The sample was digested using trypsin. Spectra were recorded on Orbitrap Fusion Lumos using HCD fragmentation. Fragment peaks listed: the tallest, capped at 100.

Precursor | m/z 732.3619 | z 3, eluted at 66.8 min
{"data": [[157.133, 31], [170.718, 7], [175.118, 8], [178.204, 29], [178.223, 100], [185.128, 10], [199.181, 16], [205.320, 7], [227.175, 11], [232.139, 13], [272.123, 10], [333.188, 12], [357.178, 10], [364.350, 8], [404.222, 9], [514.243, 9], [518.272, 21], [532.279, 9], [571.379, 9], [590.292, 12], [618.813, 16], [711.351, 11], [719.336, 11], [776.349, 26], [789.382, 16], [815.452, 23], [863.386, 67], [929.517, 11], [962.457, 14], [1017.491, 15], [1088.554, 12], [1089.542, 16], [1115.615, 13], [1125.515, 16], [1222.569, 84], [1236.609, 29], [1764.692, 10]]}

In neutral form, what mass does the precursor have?
First m/z − 1.00728, then × 3: 2194.064 Da.

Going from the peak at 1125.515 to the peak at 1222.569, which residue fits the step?
Observed 97.054, residue mass 97.053, matched to proline (P).

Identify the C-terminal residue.
Arginine (R)

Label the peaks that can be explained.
{"a2": 157.133, "y1": 175.118, "b2": 185.128, "GDV internal": 272.123, "y3": 333.188, "b4": 357.178, "y4": 404.222, "FQK(+114.04) internal": 518.272, "y6": 590.292, "y7": 719.336, "y8": 776.349, "y9": 863.386, "y10": 962.457, "y11": 1125.515, "y12": 1222.569}

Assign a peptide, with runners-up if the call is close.
AIGDVFQK(+114.04)PYVSGEADAASR
How sure: 0.99

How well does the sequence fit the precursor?
The calculated value is m/z 732.3624, and the resulting error is -0.7 ppm.

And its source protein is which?
Protein phosphatase 1F (PPM1F, P49593), residues 327 to 346.